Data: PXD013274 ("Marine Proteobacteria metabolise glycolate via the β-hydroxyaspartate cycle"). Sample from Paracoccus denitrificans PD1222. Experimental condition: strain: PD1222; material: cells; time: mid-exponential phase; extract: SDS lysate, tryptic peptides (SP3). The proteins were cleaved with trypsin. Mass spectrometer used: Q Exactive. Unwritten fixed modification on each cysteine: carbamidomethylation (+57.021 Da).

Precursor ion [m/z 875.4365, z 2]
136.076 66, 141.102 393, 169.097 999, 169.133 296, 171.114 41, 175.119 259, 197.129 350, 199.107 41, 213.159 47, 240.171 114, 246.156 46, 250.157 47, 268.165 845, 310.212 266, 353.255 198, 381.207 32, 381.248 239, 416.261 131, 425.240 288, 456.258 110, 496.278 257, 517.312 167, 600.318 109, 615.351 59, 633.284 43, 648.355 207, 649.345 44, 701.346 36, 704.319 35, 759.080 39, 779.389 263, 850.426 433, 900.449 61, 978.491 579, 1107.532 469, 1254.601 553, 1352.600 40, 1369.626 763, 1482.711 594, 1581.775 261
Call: APVLDFEQAMMTGLAR
Assignment confidence: almost certain, 99%
Elemental formula: C76H124N20O23S2 | Precursor mass error: -0.3 ppm | Share of listed intensity explained: 94% | Bonds covered: 13 of 15 | Protein: Threonine synthase (Pden_4315, A1BA35) | Residues: 10-25 | Species: Paracoccus denitrificans | Neutral mass: 1748.858 Da | Order not shown by the fragments: A1-P2, G13-L14
Peak labels:
* 141.102 = a2
* 169.097 = b2
* 169.133 = internal PV-CO
* 171.114 = internal GL
* 175.119 = y1
* 197.129 = internal PV
* 213.159 = internal VL
* 240.171 = a3
* 246.156 = y2
* 250.157 = b3-H2O
* 268.165 = b3
* 310.212 = internal PVL
* 353.255 = a4
* 381.248 = b4
* 416.261 = y4
* 425.240 = internal PVLD
* 496.278 = b5
* 517.312 = y5
* 648.355 = y6
* 701.346 = internal PVLDFE
* 779.389 = y7
* 850.426 = y8
* 900.449 = b8
* 978.491 = y9
* 1107.532 = y10
* 1254.601 = y11
* 1352.600 = y12-NH3
* 1369.626 = y12
* 1482.711 = y13
* 1581.775 = y14